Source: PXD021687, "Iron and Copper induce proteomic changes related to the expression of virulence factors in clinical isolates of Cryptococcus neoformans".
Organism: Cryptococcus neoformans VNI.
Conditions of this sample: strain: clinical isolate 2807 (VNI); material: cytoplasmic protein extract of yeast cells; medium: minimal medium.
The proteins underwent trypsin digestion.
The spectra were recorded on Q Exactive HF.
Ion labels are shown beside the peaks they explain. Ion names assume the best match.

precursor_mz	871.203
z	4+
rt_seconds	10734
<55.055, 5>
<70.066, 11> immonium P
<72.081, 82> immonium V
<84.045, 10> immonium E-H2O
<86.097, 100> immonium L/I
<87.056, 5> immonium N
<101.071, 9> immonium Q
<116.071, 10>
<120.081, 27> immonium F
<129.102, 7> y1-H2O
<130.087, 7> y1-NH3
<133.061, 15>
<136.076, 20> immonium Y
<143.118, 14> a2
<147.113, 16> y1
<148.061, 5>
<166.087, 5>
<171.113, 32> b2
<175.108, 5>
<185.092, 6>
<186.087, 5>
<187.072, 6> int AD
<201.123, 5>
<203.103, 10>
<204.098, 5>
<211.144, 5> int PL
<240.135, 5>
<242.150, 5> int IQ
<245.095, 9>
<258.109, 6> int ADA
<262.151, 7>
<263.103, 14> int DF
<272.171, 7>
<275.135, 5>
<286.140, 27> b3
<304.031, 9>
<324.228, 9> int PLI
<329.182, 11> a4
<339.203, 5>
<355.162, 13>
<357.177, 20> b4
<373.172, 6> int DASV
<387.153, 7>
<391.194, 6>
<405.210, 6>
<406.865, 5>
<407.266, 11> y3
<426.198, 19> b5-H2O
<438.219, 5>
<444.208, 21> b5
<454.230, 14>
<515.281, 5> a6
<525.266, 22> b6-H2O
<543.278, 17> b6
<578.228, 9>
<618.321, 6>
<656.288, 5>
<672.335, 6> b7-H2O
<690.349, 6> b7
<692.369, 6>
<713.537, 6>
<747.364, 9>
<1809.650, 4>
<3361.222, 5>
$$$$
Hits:
1. VADASVFPLIPDC(+57.02)RIQNVVYM(+15.99)VGEKAADFIK (prob. 0.90)
Formula: C157H249N39O46S2
Calculated mass: 3480.7785 Da
Bonds covered: 8 of 30
From protein: Glucose-methanol-choline oxidoreductase (CNAG_05258, J9VS38)
Protein's organism: Cryptococcus neoformans
Observed mass: 3480.783 Da
Residues the ladder does not order: V1-A2, P8-D28, F29-I30